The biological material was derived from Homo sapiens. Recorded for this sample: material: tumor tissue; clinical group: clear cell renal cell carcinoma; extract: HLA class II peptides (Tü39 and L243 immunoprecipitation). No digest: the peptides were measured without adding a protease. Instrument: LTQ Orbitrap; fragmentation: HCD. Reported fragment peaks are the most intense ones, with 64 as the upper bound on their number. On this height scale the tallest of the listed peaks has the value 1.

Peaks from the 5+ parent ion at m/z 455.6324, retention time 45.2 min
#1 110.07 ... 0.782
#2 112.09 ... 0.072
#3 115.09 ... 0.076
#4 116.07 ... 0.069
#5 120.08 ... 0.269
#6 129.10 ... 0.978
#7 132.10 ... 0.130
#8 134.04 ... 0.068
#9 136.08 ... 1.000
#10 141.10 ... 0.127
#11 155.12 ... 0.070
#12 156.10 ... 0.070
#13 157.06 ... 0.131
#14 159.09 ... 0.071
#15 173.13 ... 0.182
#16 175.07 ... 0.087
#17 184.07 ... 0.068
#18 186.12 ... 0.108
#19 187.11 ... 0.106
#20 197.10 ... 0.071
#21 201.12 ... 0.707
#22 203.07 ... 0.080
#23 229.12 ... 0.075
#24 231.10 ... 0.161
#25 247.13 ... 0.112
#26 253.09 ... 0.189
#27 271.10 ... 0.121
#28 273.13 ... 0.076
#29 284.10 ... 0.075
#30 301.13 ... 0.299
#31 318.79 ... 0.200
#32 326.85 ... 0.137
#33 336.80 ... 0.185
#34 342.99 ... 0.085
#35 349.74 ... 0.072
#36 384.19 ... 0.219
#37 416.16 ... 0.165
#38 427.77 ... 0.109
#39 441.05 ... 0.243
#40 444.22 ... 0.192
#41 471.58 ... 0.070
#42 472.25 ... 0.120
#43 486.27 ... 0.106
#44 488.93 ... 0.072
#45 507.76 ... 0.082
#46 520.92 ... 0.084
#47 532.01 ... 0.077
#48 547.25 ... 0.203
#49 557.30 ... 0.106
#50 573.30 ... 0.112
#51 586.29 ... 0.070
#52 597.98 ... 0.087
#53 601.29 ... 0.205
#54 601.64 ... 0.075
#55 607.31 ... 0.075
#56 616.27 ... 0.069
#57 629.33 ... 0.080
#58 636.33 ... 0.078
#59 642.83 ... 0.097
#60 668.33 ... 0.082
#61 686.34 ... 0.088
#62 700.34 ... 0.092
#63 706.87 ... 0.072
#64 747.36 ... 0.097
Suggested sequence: DIRSEYKRMYGKSLYHDI (0.99)
Modified residues: none
Share of listed intensity explained: 41%
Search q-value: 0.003
From protein: Annexin A11 (ANXA11, P50995)
Residues: 468-485
Neutral mass: 2273.126 Da
Residues whose order the peaks leave open: D1-I2, R3-S4, Y6-G11, S13-L14
Peak identities: 110.07 (imm H), 112.09 (imm R-NH3), 132.10 (y1), 136.08 (imm Y), 201.12 (a2), 229.12 (b2), 247.13 (y2), 384.19 (y3), 416.16 (internal YHD), 472.25 (b4), 486.27 (internal IRSE), 547.25 (y4), 573.30 (a5), 601.29 (b5), 700.34 (b11++), 747.36 (y6)